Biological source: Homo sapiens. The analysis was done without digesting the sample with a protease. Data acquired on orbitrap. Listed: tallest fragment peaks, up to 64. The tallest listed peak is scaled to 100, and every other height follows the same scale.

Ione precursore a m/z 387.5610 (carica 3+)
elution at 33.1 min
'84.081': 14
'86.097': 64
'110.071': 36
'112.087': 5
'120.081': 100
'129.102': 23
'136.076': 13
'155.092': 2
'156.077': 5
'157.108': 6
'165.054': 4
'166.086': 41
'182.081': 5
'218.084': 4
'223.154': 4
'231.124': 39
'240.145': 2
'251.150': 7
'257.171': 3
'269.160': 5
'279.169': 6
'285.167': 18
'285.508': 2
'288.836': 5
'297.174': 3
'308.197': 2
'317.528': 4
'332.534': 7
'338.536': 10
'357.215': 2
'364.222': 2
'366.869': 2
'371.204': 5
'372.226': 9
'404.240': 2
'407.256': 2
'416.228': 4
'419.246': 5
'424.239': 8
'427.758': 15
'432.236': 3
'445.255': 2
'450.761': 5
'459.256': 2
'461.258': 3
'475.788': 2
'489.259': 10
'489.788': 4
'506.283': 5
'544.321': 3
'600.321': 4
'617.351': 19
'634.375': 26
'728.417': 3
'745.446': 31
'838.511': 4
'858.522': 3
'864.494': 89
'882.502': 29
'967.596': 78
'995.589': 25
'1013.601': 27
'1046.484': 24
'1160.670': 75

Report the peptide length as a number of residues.
9 amino acid residues.

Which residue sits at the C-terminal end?
F (phenylalanine).

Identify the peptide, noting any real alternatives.
RQFGKKHLF, 99%

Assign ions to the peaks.
Imm-F = 120.08; b(7)-H2O = 864.49; a(8) = 967.60; prec = 1160.67; Imm-L/I = 86.10; y(1) = 166.09; Imm-H = 110.07; b(6) = 745.45; b(7) = 882.50; b(8) = 995.59; b(5) = 617.35; b(2) = 285.17; Imm-K-NH3 = 84.08; b(4) = 489.26; int HL = 251.15; y(2) = 279.17; Imm-R-NH3 = 112.09; y(3) = 416.23; b(8)-NH3(2+) = 489.79; int HL-CO = 223.15; b(5)-NH3 = 600.32; b(3) = 432.24; b(6)-NH3 = 728.42; y(4) = 544.32; a(4) = 461.26; a(2) = 257.17; a(3) = 404.24; b(6)-H2O(2+) = 364.22